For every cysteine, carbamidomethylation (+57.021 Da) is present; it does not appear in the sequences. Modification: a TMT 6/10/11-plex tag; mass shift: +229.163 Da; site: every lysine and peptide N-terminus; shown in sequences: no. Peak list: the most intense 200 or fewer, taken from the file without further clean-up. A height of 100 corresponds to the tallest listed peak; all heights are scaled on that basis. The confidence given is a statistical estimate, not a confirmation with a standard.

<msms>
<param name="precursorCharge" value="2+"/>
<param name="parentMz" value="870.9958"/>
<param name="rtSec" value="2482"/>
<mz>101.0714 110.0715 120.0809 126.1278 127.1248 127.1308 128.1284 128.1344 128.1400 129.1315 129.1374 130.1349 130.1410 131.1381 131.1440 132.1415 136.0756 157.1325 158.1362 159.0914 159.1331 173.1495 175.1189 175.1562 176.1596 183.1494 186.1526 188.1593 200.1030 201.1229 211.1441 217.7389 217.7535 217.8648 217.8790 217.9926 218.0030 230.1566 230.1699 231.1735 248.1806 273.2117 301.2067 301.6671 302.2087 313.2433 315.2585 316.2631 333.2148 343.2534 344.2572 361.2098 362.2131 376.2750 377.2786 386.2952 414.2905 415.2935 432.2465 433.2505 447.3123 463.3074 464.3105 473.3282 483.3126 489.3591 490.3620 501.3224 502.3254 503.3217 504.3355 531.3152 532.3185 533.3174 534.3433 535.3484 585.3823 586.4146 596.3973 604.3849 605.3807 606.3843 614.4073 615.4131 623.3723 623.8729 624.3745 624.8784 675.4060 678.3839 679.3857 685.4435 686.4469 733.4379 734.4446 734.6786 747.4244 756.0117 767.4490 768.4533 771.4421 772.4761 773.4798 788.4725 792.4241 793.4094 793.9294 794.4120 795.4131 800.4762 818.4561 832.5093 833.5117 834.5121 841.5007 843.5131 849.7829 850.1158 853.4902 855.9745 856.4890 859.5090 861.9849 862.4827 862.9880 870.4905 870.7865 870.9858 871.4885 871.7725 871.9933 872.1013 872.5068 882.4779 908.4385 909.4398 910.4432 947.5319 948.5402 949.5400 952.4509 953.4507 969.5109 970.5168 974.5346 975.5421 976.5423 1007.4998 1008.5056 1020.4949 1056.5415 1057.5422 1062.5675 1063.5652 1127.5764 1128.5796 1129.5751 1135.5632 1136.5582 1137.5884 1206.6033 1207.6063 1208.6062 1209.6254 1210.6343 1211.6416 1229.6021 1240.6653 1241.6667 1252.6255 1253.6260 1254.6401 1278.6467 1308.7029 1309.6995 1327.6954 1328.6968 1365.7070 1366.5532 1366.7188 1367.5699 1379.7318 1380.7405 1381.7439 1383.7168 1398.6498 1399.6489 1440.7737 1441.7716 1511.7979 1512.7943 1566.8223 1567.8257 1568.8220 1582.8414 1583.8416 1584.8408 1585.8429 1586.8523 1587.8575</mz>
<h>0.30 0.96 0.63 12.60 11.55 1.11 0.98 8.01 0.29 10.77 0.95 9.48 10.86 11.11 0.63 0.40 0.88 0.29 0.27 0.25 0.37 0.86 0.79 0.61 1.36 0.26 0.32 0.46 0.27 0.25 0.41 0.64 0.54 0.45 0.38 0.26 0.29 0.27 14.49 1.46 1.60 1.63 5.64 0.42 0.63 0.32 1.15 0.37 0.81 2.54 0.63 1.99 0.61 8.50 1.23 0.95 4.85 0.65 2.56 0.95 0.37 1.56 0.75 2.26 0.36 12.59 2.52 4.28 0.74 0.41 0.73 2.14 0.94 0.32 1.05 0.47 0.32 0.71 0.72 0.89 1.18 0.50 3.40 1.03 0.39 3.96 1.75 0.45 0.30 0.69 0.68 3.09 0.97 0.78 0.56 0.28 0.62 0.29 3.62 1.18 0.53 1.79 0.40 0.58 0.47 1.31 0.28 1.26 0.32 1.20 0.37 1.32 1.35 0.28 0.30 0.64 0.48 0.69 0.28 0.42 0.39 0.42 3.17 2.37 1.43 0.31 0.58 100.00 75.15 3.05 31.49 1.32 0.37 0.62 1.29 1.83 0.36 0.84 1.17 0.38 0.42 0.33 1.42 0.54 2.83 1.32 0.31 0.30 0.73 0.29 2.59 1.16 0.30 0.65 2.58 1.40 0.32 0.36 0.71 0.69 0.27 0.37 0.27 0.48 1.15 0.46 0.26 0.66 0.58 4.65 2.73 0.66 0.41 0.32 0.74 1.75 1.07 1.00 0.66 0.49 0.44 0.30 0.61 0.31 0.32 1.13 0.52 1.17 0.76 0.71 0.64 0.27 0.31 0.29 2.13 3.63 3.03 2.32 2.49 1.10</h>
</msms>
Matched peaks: 376.2750 (y1+ +K), 489.3591 (y2+ +L), 604.3849 (y3+ +D), 767.4490 (y4+ +Y), 882.4779 (y5+ +D), 969.5109 (y6+ +S), 1056.5415 (y7+ +S), 1127.5764 (y8+ +A), 1240.6653 (y9+ +L), 1327.6954 (y10+ +S), 1440.7737 (y11+ +L), 301.2067 (b1+ +A), 414.2905 (b2+ +L), 501.3224 (b3+ +S), 614.4073 (b4+ +L), 685.4435 (b5+ +A), 772.4761 (b6+ +S), 859.5090 (b7+ +S), 974.5346 (b8+ +D), 1137.5884 (b9+ +Y), 1252.6255 (b10+ +D), 1365.7070 (b11+ +L), 483.3126 (b3-H2O+), 596.3973 (b4-H2O+), 841.5007 (b7-H2O+), 273.2117 (a1+), 386.2952 (a2+), 473.3282 (a3+), 586.4146 (a4+), 861.9849 (parent-H2O++), 870.9858 (parent++), 201.1229 (int(LS)), 136.0756 (immonium Y), 230.1699 (whole tag), 126.1278 (reporter ion), 127.1248 (reporter ion), 127.1308 (reporter ion), 128.1284 (reporter ion), 128.1344 (reporter ion), 128.1400 (reporter ion), 129.1315 (reporter ion), 129.1374 (reporter ion), 130.1349 (reporter ion), 130.1410 (reporter ion), 131.1381 (reporter ion), 131.1440 (reporter ion), 132.1415 (reporter ion isotope), 231.1735 (whole tag isotope), 302.2087 (b1+ isotope), 377.2786 (y1+ isotope), 415.2935 (b2+ isotope), 490.3620 (y2+ isotope), 502.3254 (b3+ isotope), 615.4131 (b4+ isotope), 686.4469 (b5+ isotope), 768.4533 (y4+ isotope), 773.4798 (b6+ isotope), 862.4827 (parent-H2O++ isotope), 862.9880 (parent-H2O++ 2nd isotope), 871.4885 (parent++ isotope), 871.9933 (parent++ 2nd isotope), 970.5168 (y6+ isotope), 975.5421 (b8+ isotope), 976.5423 (b8+ 2nd isotope), 1057.5422 (y7+ isotope), 1128.5796 (y8+ isotope), 1129.5751 (y8+ 2nd isotope), 1241.6667 (y9+ isotope), 1253.6260 (b10+ isotope), 1254.6401 (b10+ 2nd isotope), 1328.6968 (y10+ isotope), 1366.7188 (b11+ isotope), 1441.7716 (y11+ isotope)
Top candidate: ALSLASSDYDLK
Posterior probability: 0.99
Molecular formula: C72[13C]8H131N15[15N]2O25
Error: +3.4 ppm
Backbone bonds with an ion: 11 of 11
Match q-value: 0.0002

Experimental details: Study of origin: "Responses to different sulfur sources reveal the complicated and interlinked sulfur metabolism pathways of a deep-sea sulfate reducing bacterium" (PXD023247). The sample was sourced from Oceanidesulfovibrio marinus. The sample: run type: fraction series; strain: CS1; material: cells. For digestion, trypsin was used. Measured on Q Exactive Plus (HCD).